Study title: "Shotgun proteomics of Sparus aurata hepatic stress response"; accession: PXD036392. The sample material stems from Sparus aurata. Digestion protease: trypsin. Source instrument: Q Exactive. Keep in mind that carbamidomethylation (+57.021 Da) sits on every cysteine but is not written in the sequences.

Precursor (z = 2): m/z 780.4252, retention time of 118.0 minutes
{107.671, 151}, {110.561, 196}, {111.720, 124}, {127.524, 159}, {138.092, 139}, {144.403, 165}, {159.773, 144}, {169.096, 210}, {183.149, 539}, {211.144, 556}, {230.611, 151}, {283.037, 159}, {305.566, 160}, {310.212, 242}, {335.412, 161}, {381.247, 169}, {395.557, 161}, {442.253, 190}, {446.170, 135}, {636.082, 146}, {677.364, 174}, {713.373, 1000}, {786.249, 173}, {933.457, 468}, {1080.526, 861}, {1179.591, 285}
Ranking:
1. VAPIVFGYPPVMNR (0.90)
PTMs: none
Elemental formula: C74H114N18O17S
Monoisotopic mass: 1558.8330 Da
Mass error: +1.8 ppm
Cleavages seen: 4 of 13
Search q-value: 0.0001
Protein: Cytochrome P450, family 7, subfamily B, polypeptide 1 (LOC115572702, A0A671TYR5)
Position in protein: 161-174
Observed mass: 1558.836 Da
Residues the ladder does not order: V1-I4, G7-Y8, P9-R14
Peak assignments: 310.212 internal-PIV, 381.247 b4, 677.364 internal-PIVFGY, 713.373 y6, 933.457 y8, 1080.526 y9, 1179.591 y10